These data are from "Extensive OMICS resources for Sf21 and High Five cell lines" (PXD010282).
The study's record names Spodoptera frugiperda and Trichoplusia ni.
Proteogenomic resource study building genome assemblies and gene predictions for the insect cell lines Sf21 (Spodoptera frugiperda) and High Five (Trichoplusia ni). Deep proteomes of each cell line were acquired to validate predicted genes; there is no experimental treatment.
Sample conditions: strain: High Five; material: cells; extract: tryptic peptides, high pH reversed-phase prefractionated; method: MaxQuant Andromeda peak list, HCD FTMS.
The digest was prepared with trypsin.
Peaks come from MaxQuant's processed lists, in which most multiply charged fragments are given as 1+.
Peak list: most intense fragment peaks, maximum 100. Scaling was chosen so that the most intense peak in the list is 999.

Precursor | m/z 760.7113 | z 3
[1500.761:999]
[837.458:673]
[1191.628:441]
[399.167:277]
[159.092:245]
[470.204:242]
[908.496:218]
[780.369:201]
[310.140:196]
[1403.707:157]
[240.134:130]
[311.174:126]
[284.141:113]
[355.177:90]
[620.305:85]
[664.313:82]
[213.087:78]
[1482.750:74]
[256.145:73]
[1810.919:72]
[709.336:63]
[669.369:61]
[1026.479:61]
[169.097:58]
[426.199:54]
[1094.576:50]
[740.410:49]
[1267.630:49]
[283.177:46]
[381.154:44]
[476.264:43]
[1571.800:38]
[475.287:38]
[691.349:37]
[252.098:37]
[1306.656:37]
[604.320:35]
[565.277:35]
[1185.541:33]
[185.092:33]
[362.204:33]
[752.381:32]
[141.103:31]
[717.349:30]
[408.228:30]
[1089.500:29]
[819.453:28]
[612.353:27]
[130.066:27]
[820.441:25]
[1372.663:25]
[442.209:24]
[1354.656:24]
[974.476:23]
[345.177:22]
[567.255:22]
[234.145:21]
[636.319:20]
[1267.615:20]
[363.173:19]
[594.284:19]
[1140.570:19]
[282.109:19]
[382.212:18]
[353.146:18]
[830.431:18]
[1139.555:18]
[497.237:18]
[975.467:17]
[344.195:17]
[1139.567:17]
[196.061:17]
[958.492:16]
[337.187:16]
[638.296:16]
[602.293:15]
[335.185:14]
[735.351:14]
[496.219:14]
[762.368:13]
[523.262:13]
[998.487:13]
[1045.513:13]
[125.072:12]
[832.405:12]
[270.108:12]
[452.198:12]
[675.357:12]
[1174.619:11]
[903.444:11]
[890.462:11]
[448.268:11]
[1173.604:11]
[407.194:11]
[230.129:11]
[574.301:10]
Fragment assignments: y(2)+ +SK at 234.15, y(3)+ +Q at 362.20, y(4)+ +L at 475.29, y(5)+ +H at 612.35, y(6)+ +G at 669.37, y(6)++ at 335.19, y(7)+ +A at 740.41, y(8)+ +P at 837.46, y(9)+ +A at 908.50, y(10)+ +W at 1094.58, y(11)+ +P at 1191.63, y(12)+ +D at 1306.66, y(13)+ +P at 1403.71, y(14)+ +P at 1500.76, y(15)+ +A at 1571.80, y(18)+ +PAA at 1810.92, b(2)+ +DP at 213.09, b(3)+ +W at 399.17, b(4)+ +A at 470.20, b(5)+ +P at 567.26, b(6)+ +A at 638.30, b(7)+ +A at 709.34, b(8)+ +A at 780.37, b(10)+ +PP at 974.48, b(11)+ +D at 1089.50, y(3)-H2O+ at 344.20, y(3)-NH3+ at 345.18, y(8)-H2O+ at 819.45, y(14)-H2O+ at 1482.75, b(3)-H2O+ at 381.15, b(4)-H2O+ at 452.20, a(2)+ at 185.09, a(4)+ at 442.21, parent++ at 1140.57, int. AP-CO at 141.10, int. AP at 169.10, int. APA at 240.13, int. PW-CO at 256.15, int. PW at 284.14, int. PPD at 310.14, int. APAA at 311.17, int. AAPP at 337.19, int. PWA at 355.18, int. PPDP at 407.19, int. PAGHL at 476.26, int. PDPW at 496.22, int. PAGHLQ at 604.32, int. PPDPWA at 664.31, W immonium at 159.09
Putative peptide: DPWAPAAAPPDPWAPAGHLQSK
Estimated confidence: firm, 99%
Mods: none; Calculated monoisotopic mass: 2279.1124 Da; Matched intensity: 83%; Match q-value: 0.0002; Species: Trichoplusia ni